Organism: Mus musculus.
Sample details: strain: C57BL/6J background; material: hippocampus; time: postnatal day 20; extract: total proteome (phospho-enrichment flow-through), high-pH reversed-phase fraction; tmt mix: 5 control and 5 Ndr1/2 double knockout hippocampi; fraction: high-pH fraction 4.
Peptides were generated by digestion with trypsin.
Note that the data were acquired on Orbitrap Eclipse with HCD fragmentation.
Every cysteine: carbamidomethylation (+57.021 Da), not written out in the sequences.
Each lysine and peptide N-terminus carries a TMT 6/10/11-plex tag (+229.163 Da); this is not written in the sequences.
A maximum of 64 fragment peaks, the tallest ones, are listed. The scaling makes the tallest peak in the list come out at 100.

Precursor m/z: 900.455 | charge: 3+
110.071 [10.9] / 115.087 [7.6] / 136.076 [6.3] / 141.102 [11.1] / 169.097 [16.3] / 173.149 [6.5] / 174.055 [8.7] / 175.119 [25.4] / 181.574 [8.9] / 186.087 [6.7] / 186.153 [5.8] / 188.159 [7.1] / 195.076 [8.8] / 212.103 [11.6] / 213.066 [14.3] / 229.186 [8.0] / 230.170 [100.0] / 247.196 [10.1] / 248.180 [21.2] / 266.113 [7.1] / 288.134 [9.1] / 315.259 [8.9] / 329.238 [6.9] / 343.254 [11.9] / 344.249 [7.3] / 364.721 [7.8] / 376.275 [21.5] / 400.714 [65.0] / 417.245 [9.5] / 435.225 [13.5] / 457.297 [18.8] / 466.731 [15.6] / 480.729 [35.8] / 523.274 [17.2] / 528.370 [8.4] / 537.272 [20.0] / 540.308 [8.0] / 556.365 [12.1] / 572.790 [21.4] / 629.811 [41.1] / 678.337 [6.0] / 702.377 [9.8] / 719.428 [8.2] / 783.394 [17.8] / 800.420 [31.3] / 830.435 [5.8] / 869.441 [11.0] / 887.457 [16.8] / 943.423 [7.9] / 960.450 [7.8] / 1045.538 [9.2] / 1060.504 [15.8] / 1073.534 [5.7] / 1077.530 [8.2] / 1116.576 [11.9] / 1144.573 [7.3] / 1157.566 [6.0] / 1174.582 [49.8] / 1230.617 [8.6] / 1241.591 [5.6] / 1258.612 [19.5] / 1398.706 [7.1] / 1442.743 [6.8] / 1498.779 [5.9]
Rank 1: RGNAGDCLANPAVPW[Trp->Kynurenin]GQGVEIER (fairly high)
Elemental formula: C111[13C]4H184N35[15N]O37S | Monoisotopic mass: 2698.3448 Da | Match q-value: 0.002 | From protein: Glutamate receptor 2 (Gria2, P23819) | Protein positions: 324-346 | Species: Mus musculus | Measured neutral mass: 2698.343 Da | Order not shown by the fragments: R1-D6, A12-V13, G18-E20, I21-E22
Marked peaks: internal-PA-CO 141.102, internal-PA 169.097, y(1) 175.119, internal-NA 186.087, internal-NP 212.103, tag ion 230.170, internal-PW[Trp->Kynurenin] 288.134, b(6)^2+ 400.714, y(3) 417.245, y(8)-H2O^2+ 435.225, b(7)^2+ 480.729, b(8)^2+ 537.272, b(3)-NH3 540.308, b(9)^2+ 572.790, b(10)^2+ 629.811, b(11)^2+ 678.337, y(6) 702.377, b(6)-NH3 783.394, b(6) 800.420, y(7) 830.435, y(8)-H2O 869.441, y(8) 887.457, b(7)-NH3 943.423, b(7) 960.450, a(8) 1045.538, y(9)-NH3 1060.504, b(8) 1073.534, y(9) 1077.530, a(9) 1116.576, b(9) 1144.573, y(10) 1174.582, a(10) 1230.617, b(10)-NH3 1241.591, b(10) 1258.612